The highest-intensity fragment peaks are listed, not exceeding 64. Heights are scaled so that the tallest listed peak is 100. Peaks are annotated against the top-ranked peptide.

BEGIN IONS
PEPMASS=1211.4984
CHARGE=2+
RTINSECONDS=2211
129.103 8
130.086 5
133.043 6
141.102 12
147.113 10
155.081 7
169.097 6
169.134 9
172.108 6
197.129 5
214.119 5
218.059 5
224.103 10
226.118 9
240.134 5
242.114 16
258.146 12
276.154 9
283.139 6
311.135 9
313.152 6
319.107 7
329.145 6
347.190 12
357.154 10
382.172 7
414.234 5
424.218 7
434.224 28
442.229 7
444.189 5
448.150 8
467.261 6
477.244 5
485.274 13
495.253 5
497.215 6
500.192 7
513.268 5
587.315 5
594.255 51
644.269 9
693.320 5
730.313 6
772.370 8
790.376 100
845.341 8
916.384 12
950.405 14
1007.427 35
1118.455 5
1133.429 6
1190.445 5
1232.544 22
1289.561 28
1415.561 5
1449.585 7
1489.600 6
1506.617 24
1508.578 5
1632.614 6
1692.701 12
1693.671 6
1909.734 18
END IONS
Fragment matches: 147.113 [y1 +K], 276.154 [y2 +E], 347.190 [y3 +A], 434.224 [y4 +S], 594.255 [y5 +C(cam)], 693.320 [y6 +V], 790.376 [y7 +P], 950.405 [y8 +C(cam)], 1007.427 [y9 +G], 1232.544 [y11 +PQ], 1289.561 [y12 +G], 1449.585 [y13 +C(cam)], 1506.617 [y14 +G], 1692.701 [y16 +GE], 1909.734 [y18 +GC(cam)], 169.097 [b2 +AP], 226.118 [b3 +G], 313.152 [b4 +S], 513.268 [b6 +SL], 730.313 [b8 +GC(cam)], 916.384 [b10 +GE], 1133.429 [b12 +GC(cam)], 1190.445 [b13 +G], 1415.561 [b15 +PQ], 1632.614 [b17 +GC(cam)], 129.103 [y1-H2O], 130.086 [y1-NH3], 258.146 [y2-H2O], 772.370 [y7-H2O], 1118.455 [y10-NH3], 1489.600 [y14-NH3], 382.172 [b5-H2O], 495.253 [b6-H2O], 141.102 [a2], 485.274 [a6], 155.081 [int PG], 169.134 [int PV-CO], 197.129 [int PV], 218.059 [int GC(cam)], 224.103 [int PGS-H2O], 242.114 [int PGS], 283.139 [int GPQ], 319.107 [int C(cam)SA], 329.145 [int PGSS], 442.229 [int PGSSL], 444.189 [int PVC(cam)S], 448.150 [int C(cam)SAE], 644.269 [int PVC(cam)SAE], 133.043 [imm C(cam)]
Plausible peptides: {"APGSSLGC(cam)GEGC(cam)GPQGC(cam)PVC(cam)SAEK": "99%"}
Modified residues: carbamidomethylation on C8, carbamidomethylation on C12, carbamidomethylation on C17 and carbamidomethylation on C20; Elemental formula: C94H152N30O37S4; Bonds covered: 18 of 23; Protein: Mucin-2 (Fcgbpl1, E9PVG8); Measured neutral mass: 2420.982 Da; Order not shown by the fragments: A1-P2, S5-L6, G7-C8, G9-E10, P14-Q15

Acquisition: Sample species: Mus musculus. Sample conditions: material: prostate; treatment: untreated; time: 8 weeks. Protein cleavage by trypsin. The mass spectrometer used was Q Exactive, with HCD as the fragmentation method.